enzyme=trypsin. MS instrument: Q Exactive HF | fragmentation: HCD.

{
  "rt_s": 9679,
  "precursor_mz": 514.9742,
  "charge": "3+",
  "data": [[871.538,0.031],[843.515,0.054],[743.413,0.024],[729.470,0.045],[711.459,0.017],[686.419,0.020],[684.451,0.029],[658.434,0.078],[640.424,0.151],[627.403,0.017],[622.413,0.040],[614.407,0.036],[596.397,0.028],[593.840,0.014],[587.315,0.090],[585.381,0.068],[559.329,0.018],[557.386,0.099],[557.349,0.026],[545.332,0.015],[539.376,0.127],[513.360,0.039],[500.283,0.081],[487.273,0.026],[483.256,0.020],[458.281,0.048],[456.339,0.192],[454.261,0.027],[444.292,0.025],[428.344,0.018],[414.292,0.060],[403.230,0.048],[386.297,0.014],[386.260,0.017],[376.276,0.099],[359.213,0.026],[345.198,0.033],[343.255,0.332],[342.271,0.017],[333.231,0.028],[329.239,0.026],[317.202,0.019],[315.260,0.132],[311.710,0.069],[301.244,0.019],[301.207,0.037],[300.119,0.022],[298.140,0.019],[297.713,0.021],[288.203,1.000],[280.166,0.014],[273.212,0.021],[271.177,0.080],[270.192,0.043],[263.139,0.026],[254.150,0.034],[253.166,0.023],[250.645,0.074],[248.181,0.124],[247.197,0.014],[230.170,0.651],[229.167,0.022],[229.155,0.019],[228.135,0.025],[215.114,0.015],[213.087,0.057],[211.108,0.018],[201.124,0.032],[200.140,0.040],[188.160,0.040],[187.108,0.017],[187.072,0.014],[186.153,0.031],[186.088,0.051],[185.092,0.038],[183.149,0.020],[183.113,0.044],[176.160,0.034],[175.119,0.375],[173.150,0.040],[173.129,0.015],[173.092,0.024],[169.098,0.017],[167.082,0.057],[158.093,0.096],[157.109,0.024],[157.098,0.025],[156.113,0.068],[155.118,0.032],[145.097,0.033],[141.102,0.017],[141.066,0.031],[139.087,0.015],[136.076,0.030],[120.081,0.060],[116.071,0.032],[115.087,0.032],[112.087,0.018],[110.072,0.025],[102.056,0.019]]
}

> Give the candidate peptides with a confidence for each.
[TMT6plex]-ILTTANLSPDIR
Probability: 99%

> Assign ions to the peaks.
112.087 = Imm-R-NH3 | 145.097 = int. TA-CO | 157.098 = int. SP-CO | 157.109 = y1-H2O | 158.093 = y1-NH3 | 167.082 = int. SP-H2O | 173.092 = int. TA | 173.129 = int. LS-CO | 175.119 = y1 | 183.113 = int. LS-H2O | 185.092 = int. SP | 186.088 = int. AN | 200.140 = int. NL-CO | 201.124 = int. LS | 213.087 = int. PD | 228.135 = int. NL | 230.170 = cleaved tag | 250.645 = y4++ | 270.192 = y2-H2O | 271.177 = y2-NH3 | 288.203 = y2 | 300.119 = int. SPD | 315.260 = a1 | 343.255 = b1 | 403.230 = y3 | 428.344 = a2 | 456.339 = b2 | 483.256 = y4-NH3 | 500.283 = y4 | 539.376 = b3-H2O | 557.386 = b3 | 587.315 = y5 | 640.424 = b4-H2O | 658.434 = b4 | 711.459 = b5-H2O | 729.470 = b5 | 843.515 = b6

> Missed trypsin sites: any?
Count: 0.

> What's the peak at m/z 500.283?
That peak, m/z 500.283, is y4: the last 4 residues (PDIR), charge 1+.